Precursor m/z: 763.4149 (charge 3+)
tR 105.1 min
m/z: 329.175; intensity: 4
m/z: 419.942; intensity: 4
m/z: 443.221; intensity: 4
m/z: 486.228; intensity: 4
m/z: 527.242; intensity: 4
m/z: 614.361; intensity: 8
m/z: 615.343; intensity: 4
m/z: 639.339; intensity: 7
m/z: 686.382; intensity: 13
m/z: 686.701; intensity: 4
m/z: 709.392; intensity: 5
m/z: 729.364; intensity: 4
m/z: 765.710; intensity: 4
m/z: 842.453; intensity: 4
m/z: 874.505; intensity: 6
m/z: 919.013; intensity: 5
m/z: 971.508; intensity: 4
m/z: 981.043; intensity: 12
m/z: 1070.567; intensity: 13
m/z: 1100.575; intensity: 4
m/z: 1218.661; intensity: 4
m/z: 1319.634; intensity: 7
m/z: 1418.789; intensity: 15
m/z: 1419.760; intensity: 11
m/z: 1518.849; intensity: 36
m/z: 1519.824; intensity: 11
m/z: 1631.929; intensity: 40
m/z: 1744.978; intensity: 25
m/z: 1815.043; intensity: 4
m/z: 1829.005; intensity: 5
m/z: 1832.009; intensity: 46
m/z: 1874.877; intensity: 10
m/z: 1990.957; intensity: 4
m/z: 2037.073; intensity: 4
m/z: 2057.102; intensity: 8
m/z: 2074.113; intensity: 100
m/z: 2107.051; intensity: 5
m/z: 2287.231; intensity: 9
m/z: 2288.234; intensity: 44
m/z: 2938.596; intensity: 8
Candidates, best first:
1. TINQSLLTPLHVEIDPEIQK | almost certain
Molecular formula: C102H170N26O33
Error: -8.5 ppm
From protein: Keratin, type II cytoskeletal 4 (KRT4, P19013)
Organism: Homo sapiens
Termini: one end was not made by the enzyme
Order not shown by the fragments: T1-I2, N3-Q4, L7-T8, P9-H11, P16-K20
What each peak is: 443.221 (int(INQS)) | 527.242 (b5-NH3) | 614.361 (y5) | 639.339 (b6-H2O) | 709.392 (y12²⁺) | 729.364 (y6) | 842.453 (y7) | 971.508 (y8) | 1070.567 (y9) | 1218.661 (b11) | 1631.929 (y14) | 1744.978 (y15) | 1832.009 (y16) | 2057.102 (y18-NH3) | 2074.113 (y18) | 2288.234 (precursor)

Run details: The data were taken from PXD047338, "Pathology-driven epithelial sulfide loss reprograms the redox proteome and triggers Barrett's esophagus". Sample origin: Homo sapiens. Sample conditions: material: esophageal biopsy. Digestion of the proteins employed trypsin. Acquisition instrument: timsTOF Pro 2.